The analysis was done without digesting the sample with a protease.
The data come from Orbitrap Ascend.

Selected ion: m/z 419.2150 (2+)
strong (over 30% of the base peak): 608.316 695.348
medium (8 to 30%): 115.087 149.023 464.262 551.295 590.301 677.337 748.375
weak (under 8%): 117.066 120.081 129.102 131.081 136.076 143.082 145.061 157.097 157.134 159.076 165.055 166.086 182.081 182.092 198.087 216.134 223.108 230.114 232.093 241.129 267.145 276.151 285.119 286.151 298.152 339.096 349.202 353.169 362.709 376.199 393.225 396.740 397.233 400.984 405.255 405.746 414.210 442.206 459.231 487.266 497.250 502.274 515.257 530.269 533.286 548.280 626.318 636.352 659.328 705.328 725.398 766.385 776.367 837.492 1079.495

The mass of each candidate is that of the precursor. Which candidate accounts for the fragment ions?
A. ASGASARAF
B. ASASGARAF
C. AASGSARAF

C.

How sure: high, 99%
Fragment matches:
- 115.09: a2
- 117.07: internal SG-CO
- 120.08: imm F
- 131.08: internal AS-CO
- 143.08: b2
- 145.06: internal SG
- 159.08: internal AS
- 166.09: y1
- 230.11: b3
- 232.09: internal SGS
- 267.15: y5-H2O^2
- 276.15: y5^2
- 376.20: y3-NH3
- 393.23: y3
- 464.26: y4
- 533.29: y5-H2O
- 551.30: y5
- 590.30: y6-H2O
- 608.32: y6
- 677.34: y7-H2O
- 695.35: y7
- 748.38: y8-H2O
- 766.39: y8